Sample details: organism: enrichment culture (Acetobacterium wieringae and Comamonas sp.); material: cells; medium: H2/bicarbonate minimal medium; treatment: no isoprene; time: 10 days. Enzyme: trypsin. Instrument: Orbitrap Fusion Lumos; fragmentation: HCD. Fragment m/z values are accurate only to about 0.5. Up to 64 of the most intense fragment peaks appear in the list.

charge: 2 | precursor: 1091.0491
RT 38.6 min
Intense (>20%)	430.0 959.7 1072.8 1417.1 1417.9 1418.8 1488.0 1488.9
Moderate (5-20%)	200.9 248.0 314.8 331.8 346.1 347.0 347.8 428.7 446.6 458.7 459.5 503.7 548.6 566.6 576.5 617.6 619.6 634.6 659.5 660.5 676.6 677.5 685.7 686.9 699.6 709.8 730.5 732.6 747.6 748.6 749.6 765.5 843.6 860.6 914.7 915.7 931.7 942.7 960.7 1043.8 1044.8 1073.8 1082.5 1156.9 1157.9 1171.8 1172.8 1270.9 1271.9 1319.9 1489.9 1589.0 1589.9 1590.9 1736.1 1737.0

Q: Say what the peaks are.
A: y_4 458.7 | y_6 +QV 685.7 | y_8 +ND 914.7 | y_9 +E 1043.8 | y_10 +L 1156.9 | y_11 +Y 1319.9 | y_12 +P 1417.1 | y_13 +A 1488.0 | y_14 +T 1589.0 | y_15 +F 1736.1 | b_4 446.6 | b_7 +FTA 765.5 | b_5-NH3 576.5 | b_6-H2O 676.6 | b_6-NH3 677.5 | b_7-H2O 747.6 | y_8 isotope 915.7 | y_9 isotope 1044.8 | y_10 isotope 1157.9 | y_13 isotope 1488.9 | y_14 isotope 1589.9 | y_15 isotope 1737.0

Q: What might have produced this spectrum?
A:
#1 QAMDFTAPYLENDQVIVVK (prob. 99%)

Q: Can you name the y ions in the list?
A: y4, y6, y8, y9, y10, y11, y12, y13, y14 and y15.

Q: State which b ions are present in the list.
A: b4 and b7.

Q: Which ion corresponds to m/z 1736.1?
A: Identity of m/z 1736.1: y_15 - the last 15 residues (FTAPYLENDQVIVVK), charge 1+.

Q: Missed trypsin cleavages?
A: No.